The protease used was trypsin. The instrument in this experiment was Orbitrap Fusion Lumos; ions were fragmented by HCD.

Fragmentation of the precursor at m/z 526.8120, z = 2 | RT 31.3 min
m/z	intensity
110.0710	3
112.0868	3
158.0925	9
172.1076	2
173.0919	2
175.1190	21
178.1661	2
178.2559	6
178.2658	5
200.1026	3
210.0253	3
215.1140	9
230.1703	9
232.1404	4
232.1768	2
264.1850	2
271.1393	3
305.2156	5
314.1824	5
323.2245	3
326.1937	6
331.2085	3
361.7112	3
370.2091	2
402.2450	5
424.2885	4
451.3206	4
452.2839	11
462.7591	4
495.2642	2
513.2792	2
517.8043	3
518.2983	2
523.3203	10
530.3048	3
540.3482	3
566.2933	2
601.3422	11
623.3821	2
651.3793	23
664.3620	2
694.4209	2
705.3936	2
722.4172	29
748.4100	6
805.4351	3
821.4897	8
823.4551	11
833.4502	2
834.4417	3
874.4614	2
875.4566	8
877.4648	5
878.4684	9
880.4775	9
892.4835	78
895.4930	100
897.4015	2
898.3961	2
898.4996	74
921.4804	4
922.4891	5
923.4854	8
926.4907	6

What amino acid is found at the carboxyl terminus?
Arginine (R)

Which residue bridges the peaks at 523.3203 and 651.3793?
That is a gap of 128.0590, so it matches glutamine (Q) (residue mass 128.0586).

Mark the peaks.
mz,ion
175.1190,y(1)
232.1404,y(2)
331.2085,y(3)
402.2450,y(4)
530.3048,y(5)
601.3422,y(6)
452.2839,b(1)
523.3203,b(2)
651.3793,b(3)
722.4172,b(4)
821.4897,b(5)
158.0925,y(1)-NH3
215.1140,y(2)-NH3
314.1824,y(3)-NH3
513.2792,y(5)-NH3
705.3936,b(4)-NH3
424.2885,a(1)
623.3821,a(3)
694.4209,a(4)
517.8043,p-H2O++
518.2983,p-NH3++
271.1393,internal AQA
370.2091,internal AQAV
112.0868,imm R-NH3
305.2156,cleaved tag

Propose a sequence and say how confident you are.
#1 (+304.21)-FAQAVGR (secure)